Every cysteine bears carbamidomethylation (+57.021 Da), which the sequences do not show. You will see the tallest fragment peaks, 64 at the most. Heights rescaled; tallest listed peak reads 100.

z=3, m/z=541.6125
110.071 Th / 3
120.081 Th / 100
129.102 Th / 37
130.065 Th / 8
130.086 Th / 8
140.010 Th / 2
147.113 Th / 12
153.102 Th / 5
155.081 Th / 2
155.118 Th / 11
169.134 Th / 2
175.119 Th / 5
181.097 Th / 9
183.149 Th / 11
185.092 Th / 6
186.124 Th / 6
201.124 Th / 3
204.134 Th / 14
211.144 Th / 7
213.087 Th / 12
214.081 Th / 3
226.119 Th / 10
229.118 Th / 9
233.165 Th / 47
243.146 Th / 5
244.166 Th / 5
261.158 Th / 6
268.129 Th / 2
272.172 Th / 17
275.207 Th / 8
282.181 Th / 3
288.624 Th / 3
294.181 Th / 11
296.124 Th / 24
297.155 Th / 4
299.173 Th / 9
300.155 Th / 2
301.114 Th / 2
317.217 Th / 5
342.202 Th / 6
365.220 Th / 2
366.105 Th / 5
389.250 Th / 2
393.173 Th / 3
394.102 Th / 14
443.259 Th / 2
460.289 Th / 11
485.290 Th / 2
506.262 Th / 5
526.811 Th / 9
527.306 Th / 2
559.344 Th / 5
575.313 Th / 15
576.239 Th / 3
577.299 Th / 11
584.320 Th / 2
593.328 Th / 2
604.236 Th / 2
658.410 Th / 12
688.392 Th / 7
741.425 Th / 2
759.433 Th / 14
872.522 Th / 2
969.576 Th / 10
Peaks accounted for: 120.081 is Imm-F, 129.102 is y1-H2O, 130.086 is y1-NH3, 147.113 is y1, 183.149 is PL-CO internal, 185.092 is PD-CO internal, 201.124 is LD-CO internal, 211.144 is PL internal, 213.087 is PD internal, 229.118 is LD internal, 233.165 is a2, 243.146 is b2-H2O, 261.158 is b2, 275.207 is y2, 282.181 is PLA internal, 300.155 is ALD internal, 301.114 is DAN internal, 389.250 is y3, 394.102 is PDT[Phospho] internal, 443.259 is y4-NH3, 460.289 is y4, 485.290 is y9^2, 526.811 is y10-H3PO4^2, 575.313 is y5, 584.320 is y11-H3PO4^2, 604.236 is PDT[Phospho]PL internal, 688.392 is y6, 741.425 is y7-H2O, 759.433 is y7, 872.522 is y8, 969.576 is y9
Suggested sequence: LFPDT[Phospho]PLALDANKK
Probability: 99%
PTMs: phosphorylation on T5
Monoisotopic mass: 1621.8117 Da
Mass error: +2.5 ppm
Matched intensity: 63%
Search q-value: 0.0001
Observed mass: 1621.816 Da
Residues the ladder does not order: L1-F2, P3-T5

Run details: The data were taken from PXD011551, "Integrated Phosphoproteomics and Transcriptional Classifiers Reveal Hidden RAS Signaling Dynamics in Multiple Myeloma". The sample is from Homo sapiens. Conditions of this sample: health: multiple myeloma; strain: MM.1S; extract: phosphopeptide enrichment (Fe3+-IMAC). Protein digestion was performed with trypsin. The spectra come from Q Exactive Plus, and fragmentation was by HCD.